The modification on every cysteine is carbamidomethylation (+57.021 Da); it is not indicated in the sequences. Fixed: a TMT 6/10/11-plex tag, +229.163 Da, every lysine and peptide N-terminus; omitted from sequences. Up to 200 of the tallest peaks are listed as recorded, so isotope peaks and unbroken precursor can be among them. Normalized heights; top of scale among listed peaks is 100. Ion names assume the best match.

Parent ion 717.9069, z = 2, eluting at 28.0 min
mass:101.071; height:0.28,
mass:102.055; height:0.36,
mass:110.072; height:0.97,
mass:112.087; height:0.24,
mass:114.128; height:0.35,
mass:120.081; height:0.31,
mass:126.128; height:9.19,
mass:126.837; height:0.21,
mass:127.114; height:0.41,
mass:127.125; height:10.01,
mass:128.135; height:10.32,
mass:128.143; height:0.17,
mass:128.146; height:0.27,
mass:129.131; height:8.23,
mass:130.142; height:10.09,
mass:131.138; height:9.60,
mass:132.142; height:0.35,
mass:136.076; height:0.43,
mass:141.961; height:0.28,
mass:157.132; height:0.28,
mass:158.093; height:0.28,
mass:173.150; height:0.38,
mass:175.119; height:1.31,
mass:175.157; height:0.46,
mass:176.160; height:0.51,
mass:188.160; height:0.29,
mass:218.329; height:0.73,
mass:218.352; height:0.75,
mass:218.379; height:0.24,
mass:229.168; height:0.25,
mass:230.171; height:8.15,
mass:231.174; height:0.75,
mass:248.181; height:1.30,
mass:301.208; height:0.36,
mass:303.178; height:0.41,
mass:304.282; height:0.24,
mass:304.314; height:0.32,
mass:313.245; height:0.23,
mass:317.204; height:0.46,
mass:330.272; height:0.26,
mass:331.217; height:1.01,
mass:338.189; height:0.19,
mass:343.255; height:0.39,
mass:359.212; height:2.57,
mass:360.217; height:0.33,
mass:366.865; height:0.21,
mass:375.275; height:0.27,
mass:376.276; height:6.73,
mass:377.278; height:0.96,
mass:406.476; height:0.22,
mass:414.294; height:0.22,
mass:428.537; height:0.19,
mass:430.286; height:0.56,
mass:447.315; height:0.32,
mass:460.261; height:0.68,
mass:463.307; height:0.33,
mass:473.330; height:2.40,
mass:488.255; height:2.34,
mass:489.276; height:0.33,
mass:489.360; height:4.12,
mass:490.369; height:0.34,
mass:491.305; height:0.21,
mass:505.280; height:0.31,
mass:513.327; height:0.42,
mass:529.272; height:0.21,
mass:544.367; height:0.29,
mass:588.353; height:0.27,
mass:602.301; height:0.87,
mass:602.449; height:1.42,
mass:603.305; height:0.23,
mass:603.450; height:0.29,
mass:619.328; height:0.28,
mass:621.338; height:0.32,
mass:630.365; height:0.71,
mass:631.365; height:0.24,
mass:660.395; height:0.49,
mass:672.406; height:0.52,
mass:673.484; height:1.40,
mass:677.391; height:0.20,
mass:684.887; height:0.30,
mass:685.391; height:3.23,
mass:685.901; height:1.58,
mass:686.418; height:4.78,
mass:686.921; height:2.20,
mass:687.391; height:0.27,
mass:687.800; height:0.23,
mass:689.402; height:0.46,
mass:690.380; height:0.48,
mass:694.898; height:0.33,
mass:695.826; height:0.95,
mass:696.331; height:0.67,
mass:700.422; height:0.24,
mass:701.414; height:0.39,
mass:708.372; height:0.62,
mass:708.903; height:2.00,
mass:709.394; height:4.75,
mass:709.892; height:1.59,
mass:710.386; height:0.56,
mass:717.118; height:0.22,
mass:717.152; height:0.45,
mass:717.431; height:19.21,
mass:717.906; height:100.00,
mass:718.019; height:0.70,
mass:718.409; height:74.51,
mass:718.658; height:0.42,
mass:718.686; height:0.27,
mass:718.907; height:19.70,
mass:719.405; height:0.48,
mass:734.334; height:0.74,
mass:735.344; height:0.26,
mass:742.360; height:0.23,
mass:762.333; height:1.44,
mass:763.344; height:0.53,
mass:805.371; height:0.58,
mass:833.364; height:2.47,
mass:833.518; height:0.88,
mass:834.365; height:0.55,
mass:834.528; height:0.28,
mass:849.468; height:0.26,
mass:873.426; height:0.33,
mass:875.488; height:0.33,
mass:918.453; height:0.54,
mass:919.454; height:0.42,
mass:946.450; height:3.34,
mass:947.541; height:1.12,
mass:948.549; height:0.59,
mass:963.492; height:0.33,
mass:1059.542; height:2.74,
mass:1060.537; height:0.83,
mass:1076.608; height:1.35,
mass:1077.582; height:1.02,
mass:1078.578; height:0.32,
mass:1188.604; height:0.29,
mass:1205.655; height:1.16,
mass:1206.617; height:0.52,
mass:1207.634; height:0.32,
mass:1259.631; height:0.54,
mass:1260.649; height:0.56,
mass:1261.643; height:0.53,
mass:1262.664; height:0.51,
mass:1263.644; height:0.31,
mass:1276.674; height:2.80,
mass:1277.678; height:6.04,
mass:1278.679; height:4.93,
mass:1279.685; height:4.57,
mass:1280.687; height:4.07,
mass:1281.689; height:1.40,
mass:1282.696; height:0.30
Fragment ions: 102.06: immonium E; 126.13: reporter; 127.13: reporter; 128.14: reporter; 128.14: reporter; 129.13: reporter; 130.14: reporter; 131.14: reporter; 132.14: reporter isotope; 230.17: cleaved tag; 231.17: cleaved tag isotope; 331.22: a1; 359.21: b1; 360.22: b1 isotope; 376.28: y1; 377.28: y1 isotope; 460.26: a2; 488.26: b2; 489.36: y2; 602.30: b3; 602.45: y3; 603.31: b3 isotope; 603.45: y3 isotope; 673.48: y4; 708.90: precursor-H2O++; 709.39: precursor-NH3++; 709.89: precursor-NH3++ isotope; 717.91: precursor++; 718.41: precursor++ isotope; 718.91: precursor++ 2nd isotope; 719.41: precursor++ 3rd isotope; 734.33: a4; 735.34: a4 isotope; 762.33: b4; 805.37: a5; 833.36: b5; 833.52: y5; 834.37: b5 isotope; 834.53: y5 isotope; 918.45: a6; 919.45: a6 isotope; 946.45: b6; 947.54: y6; 948.55: y6 isotope; 1059.54: b7; 1060.54: b7 isotope; 1076.61: y7
Candidate: EENCAILK (confidence 0.99)
Formula: C56[13C]8H109N13[15N]2O19S | Mass error: +2.7 ppm | Intensity explained: 77% | Bonds covered: 7 of 7 | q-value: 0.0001 | Protein match: Thimet oligopeptidase (Thop1, P24155) | Residues: 250-257 | Organism: Rattus norvegicus | Observed mass: 1433.799 Da

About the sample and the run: Organism(s): Rattus norvegicus. Conditions of this sample: material: adenohypophysis; multiplexed conditions: negative control and GnRH (gonadorelin) treated. Proteolysis was carried out with trypsin. The fragmentation method was HCD, and the measurements were made on Q Exactive HF.